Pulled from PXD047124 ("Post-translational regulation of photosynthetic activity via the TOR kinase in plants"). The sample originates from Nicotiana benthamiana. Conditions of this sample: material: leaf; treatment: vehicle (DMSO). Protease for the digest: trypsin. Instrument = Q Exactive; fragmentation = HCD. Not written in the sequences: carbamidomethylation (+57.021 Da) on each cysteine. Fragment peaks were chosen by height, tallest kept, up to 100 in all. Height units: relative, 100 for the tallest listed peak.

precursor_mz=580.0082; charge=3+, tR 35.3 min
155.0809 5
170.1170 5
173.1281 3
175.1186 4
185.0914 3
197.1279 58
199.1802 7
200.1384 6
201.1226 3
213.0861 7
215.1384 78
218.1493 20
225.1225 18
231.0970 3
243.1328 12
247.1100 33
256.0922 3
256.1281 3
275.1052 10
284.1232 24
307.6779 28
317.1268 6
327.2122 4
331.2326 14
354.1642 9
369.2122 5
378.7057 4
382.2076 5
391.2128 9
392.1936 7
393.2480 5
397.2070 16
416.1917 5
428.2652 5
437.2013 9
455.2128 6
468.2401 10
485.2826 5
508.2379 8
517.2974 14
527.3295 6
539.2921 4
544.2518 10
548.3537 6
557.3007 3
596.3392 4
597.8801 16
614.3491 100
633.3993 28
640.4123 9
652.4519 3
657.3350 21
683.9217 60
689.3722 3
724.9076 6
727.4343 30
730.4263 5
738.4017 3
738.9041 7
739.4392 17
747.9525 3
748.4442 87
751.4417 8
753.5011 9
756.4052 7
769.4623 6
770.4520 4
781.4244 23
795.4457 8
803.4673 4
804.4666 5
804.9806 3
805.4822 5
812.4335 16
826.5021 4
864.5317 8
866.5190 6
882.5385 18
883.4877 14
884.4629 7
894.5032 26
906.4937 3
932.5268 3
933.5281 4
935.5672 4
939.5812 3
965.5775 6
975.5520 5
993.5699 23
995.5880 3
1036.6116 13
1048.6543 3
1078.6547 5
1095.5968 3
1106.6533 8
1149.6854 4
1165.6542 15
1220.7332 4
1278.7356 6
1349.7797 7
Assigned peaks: 218.1493 y(2) +AK, 331.2326 y(3) +L, 517.2974 y(5) +GE, 614.3491 y(6) +P, 307.6779 y(6)²⁺, 727.4343 y(7) +L, 826.5021 y(8) +V, 939.5812 y(9) +L, 597.8801 y(11)²⁺ +VR, 633.3993 y(12)²⁺ +A, 683.9217 y(13)²⁺ +T, 748.4442 y(14)²⁺ +Q(deam), 804.9806 y(15)²⁺ +I, 243.1328 b(2) +EI, 1278.7356 b(12), 200.1384 y(2)-H2O, 201.1226 y(2)-NH3, 596.3392 y(6)-H2O, 1078.6547 y(10)-NH3, 739.4392 y(14)-H2O²⁺, 225.1225 b(2)-H2O, 354.1642 b(3)-H2O, 455.2128 b(4)-H2O, 781.4244 b(7)-H2O, 391.2128 b(7)-H2O²⁺, 894.5032 b(8)-H2O, 993.5699 b(9)-H2O, 1106.6533 b(10)-H2O, 215.1384 a(2), 155.0809 internal PG, 213.0861 internal Q(deam)T-H2O, 231.0970 internal Q(deam)T, 284.1232 internal PGE, 327.2122 internal AVR, 397.2070 internal LPGE, 468.2401 internal PGELA, 805.4822 y(15)²⁺ 13C
Peptide: EIQ(deam)TAVRLVLPGELAK
Reliability: 99%
Calculated mass: 1737.0036 Da
Matched intensity: 60%
Measured neutral mass: 1737.003 Da
Residues the ladder does not order: V6-R7, A15-K16